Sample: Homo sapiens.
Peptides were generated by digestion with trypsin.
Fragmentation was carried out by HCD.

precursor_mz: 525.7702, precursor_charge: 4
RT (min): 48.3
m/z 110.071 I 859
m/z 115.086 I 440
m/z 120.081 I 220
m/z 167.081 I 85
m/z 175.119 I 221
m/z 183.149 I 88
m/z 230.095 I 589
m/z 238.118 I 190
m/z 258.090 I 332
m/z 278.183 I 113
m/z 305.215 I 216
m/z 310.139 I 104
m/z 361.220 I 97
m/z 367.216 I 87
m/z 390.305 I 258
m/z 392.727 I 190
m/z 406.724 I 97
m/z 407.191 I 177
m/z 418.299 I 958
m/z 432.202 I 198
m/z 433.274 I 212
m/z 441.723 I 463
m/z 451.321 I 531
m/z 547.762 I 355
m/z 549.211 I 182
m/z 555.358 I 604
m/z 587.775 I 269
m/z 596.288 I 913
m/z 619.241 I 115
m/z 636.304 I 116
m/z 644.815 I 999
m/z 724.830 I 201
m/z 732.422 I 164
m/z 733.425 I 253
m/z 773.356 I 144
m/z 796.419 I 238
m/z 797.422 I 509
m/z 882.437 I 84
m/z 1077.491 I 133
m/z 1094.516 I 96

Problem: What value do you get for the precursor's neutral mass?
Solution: It comes to 2099.052 Da, via (m/z − 1.00728) × 4.

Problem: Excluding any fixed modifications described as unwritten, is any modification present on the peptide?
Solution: Yep: a TMTpro tag on the N-terminus, carbamidomethylation on C4 and carbamidomethylation on C13.

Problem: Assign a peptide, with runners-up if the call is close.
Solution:
#1 (tmtpro)-LHPC(cam)PPPDFFRPC(cam)R, firm, 99%

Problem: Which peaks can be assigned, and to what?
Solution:
ion	m/z
H immonium	110.071
F immonium	120.081
y1	175.119
int(PC(cam)-CO)	230.095
int(PC(cam))	258.090
b2²⁺	278.183
intact tag	305.215
int(PPD)	310.139
a1	390.305
b4²⁺	406.724
int(PPPD)	407.191
b1	418.299
y3	432.202
y6²⁺	441.723
y8²⁺	547.762
b2	555.358
y9-NH3²⁺	587.775
y9²⁺	596.288
y10-NH3²⁺	636.304
y10²⁺	644.815
y11²⁺	724.830
y12²⁺	773.356
y6	882.437
y8-NH3	1077.491
y8	1094.516

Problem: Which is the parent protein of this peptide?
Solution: Nucleolar protein 6 (NOL6, Q9H6R4), residues 253 to 266.